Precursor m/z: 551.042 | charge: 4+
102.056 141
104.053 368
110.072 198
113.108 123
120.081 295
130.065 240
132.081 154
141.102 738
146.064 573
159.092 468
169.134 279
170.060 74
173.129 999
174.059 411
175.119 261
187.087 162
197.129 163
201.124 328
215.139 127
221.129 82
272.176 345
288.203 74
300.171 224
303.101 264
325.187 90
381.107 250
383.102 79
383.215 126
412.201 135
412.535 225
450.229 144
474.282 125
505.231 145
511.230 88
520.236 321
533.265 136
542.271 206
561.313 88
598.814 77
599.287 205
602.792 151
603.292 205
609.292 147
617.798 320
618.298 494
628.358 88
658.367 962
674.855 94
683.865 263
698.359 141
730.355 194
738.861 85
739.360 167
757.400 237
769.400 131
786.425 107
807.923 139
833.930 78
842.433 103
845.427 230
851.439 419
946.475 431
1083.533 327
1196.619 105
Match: IWSLSTFGLLHTFVSEHAR
Conf.: 0.99
PTMs: none
Formula: C103H153N27O27
Protein match: DmX-like protein 1 (DMXL1, Q9Y485)
Location: 2954-2972
Fragment matches: 159.092 [imm(W)] | 946.475 [y(8)] | 851.439 [y(15)^2] | 272.176 [a(2)] | 1083.533 [y(9)] | 120.081 [imm(F)] | 683.865 [y(12)^2] | 175.119 [y(1)] | 757.400 [y(13)^2] | 845.427 [y(7)] | 300.171 [b(2)] | 542.271 [y(9)^2] | 599.287 [y(5)] | 110.072 [imm(H)] | 102.056 [imm(E)] | 698.359 [y(6)] | 807.923 [y(14)^2] | 533.265 [y(9)-H2O^2] | 383.215 [y(3)] | 1196.619 [y(10)] | 842.433 [y(15)-H2O^2] | 674.855 [y(12)-H2O^2] | 598.814 [y(10)^2]

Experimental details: Species: Homo sapiens. Proteins were digested with trypsin. Fragmentation: HCD.